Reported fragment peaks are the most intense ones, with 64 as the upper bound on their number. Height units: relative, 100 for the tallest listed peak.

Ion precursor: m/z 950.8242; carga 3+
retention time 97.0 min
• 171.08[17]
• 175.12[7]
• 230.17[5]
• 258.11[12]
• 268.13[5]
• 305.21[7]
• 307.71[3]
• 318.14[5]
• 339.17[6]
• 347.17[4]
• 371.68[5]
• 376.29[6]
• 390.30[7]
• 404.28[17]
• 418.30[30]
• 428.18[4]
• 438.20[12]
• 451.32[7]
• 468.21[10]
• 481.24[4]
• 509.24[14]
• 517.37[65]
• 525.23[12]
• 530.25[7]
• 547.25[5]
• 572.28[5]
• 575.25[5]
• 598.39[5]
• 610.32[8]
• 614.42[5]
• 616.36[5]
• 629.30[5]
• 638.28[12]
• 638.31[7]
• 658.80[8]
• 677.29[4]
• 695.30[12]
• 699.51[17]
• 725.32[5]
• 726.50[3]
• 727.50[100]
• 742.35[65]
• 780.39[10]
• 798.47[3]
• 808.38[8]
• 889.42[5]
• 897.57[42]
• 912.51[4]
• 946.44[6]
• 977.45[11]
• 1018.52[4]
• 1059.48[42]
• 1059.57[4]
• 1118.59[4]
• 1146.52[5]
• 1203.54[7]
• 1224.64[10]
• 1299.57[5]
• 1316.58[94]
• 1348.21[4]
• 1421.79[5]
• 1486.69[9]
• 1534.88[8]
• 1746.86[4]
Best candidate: (tmtpro)-IVPLP(ox)GPP(ox)GAEGLP(ox)GSP(ox)GFP(ox)GPQGDR
Certainty: fair
Annotated peaks: y1 175.12, y3 347.17, y5 572.28, y6 629.30, y7 742.35, y7^2 371.68, y8 889.42, y9 946.44, y10 1059.48, y10^2 530.25, y11 1146.52, y12 1203.54, y13 1316.58, y13^2 658.80, y15 1486.69, y20^2 977.45, b1 418.30, b2 517.37, b3 614.42, b4 727.50, b6 897.57, b12 1421.79, b13 1534.88, y7-NH3 725.32, y13-NH3 1299.57, a1 390.30, a4 699.51, P(ox)G internal 171.08, GAE internal 258.11, P(ox)GP internal 268.13, P(ox)GF internal 318.14, PP(ox)GA internal 339.17, P(ox)GAEG internal 428.18, P(ox)GPP(ox)G internal 438.20, PP(ox)GAE internal 468.21, P(ox)GPP(ox)GA internal 509.24, PP(ox)GAEG internal 525.23, P(ox)GSP(ox)GF internal 575.25, tag ion 305.21

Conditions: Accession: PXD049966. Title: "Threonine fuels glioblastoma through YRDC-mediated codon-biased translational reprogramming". The sample derives from Homo sapiens. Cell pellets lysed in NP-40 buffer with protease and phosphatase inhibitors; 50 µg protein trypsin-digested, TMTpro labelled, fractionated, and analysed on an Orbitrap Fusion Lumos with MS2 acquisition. Experimental condition: strain: GSC456; material: glioblastoma stem cells; health: glioblastoma; fraction: 04. Digestion of the proteins employed trypsin. Instrument: Orbitrap Fusion Lumos (fragmentation by HCD).